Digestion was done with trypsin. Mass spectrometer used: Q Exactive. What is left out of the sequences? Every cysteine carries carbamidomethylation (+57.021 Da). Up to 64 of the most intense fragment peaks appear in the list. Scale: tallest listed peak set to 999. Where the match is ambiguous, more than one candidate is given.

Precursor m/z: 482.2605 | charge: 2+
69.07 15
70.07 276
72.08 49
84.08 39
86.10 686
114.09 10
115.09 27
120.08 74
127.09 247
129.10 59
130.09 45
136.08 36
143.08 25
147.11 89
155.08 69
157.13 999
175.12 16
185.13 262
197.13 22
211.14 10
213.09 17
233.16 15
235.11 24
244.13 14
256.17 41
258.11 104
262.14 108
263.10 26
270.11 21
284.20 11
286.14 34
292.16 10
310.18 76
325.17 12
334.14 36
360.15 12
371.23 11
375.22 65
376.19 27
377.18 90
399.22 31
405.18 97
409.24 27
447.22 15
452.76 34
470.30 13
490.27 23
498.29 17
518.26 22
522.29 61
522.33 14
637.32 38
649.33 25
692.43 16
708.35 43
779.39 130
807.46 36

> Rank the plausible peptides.
AIAADFIDK - high

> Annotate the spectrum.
{"157.13": "a(2)", "86.10": "Imm-L/I", "185.13": "b(2)", "779.39": "y(7)", "262.14": "y(2)", "258.11": "int(AAD)", "405.18": "int(AADF)", "147.11": "y(1)", "120.08": "Imm-F", "375.22": "y(3)", "522.29": "y(4)", "129.10": "y(1)-18", "130.09": "y(1)-17", "708.35": "y(6)", "256.17": "b(3)", "84.08": "Imm-K-17", "637.32": "y(5)", "334.14": "int(ADF)", "376.19": "int(DFI)", "115.09": "int(AA-28)", "263.10": "int(DF)", "143.08": "int(AA)", "235.11": "int(DF-28)", "447.22": "int(ADFI)", "244.13": "y(2)-18"}